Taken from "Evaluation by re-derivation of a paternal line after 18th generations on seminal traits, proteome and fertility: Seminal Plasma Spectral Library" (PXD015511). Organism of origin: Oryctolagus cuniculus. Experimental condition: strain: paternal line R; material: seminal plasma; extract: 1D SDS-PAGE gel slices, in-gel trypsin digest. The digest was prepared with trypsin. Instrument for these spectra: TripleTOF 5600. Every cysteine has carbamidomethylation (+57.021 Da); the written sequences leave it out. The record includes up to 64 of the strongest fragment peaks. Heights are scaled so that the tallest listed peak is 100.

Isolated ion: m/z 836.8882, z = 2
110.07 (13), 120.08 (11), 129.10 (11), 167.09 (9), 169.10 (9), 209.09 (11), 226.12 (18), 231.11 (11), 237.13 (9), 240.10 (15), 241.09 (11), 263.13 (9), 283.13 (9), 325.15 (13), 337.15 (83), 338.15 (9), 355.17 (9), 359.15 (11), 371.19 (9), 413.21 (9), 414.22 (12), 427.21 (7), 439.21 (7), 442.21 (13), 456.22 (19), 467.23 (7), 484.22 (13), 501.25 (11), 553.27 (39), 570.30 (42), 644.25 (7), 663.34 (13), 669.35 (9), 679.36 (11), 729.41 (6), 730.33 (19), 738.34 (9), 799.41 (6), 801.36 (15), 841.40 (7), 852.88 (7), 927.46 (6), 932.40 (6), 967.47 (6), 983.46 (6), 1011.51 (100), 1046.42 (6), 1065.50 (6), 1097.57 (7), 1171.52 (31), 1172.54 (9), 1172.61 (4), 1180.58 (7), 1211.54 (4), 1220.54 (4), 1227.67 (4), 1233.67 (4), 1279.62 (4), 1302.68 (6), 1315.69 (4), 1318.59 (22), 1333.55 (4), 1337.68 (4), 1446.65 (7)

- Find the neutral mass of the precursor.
  From (m/z − 1.00728) × 2 we get 1671.762 Da.

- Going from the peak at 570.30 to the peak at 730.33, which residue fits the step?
  A difference of 160.03 is observed; it matches cysteine (C) with carbamidomethylation, residue mass 160.03.

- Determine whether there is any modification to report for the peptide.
  No, there is none to report.

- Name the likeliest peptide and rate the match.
  EPQFCPLACPPNSR
Est. probability: 90%

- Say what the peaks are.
  120.08	imm. F
209.09	b(2)-H2O
226.12	PQ internal
337.15	b(3)-H2O
355.17	b(3)
442.21	CPLA internal
456.22	y(4)-NH3
484.22	b(4)-H2O
553.27	y(5)-NH3
570.30	y(5)
644.25	b(5)-H2O
730.33	y(6)
801.36	y(7)
1011.51	y(9)
1171.52	y(10)
1318.59	y(11)
1446.65	y(12)

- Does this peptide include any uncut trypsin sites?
  No site was missed.

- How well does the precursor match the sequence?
  Compared with the calculated m/z (836.8821), the error amounts to +7.2 ppm.

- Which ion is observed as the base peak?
  Assignment for m/z 1011.51: y(9), i.e. the last 9 residues (PLACPPNSR), charge 1+.